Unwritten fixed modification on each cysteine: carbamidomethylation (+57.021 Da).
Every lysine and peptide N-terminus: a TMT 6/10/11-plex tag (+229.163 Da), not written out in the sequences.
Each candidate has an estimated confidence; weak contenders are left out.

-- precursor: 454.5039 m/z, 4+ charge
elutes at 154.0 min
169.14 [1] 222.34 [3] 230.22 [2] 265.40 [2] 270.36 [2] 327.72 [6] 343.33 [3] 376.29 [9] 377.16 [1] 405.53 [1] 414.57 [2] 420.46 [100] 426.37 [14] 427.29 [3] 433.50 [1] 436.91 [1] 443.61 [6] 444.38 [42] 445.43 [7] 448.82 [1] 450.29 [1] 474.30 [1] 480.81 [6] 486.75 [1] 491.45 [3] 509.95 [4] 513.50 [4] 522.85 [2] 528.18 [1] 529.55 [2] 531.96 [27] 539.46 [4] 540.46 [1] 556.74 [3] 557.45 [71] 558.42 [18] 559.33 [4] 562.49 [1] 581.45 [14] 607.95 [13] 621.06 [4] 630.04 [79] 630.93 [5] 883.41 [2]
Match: ITLPVDFVTADK plus a calcium ion in place of two protons (+37.947 Da), site not determined
Estimated confidence: 90%
Protein: Phosphoglycerate kinase 1 (Pgk1, P09411)
Position in protein: 280-291
Ions assigned: 343.33 = b(1); 376.29 = y(1); 377.16 = y(1) isotope; 444.38 = b(2); 445.43 = b(2) isotope; 531.96 = y(7)++; 539.46 = b(3)-H2O; 540.46 = b(3)-H2O isotope; 557.45 = b(3); 558.42 = b(3) isotope; 581.45 = y(8)++; 621.06 = y(9)-H2O++; 630.04 = y(9)++

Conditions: Source organism: Mus musculus. Sample conditions: strain: Diversity Outbred; material: heart; mixed in run: 10 mice of ages 6, 12 and 18 months, both sexes. Digested with trypsin. For these measurements the instrument was Orbitrap Fusion and fragmentation was done by CID. Fragment tolerance: 0.5 m/z.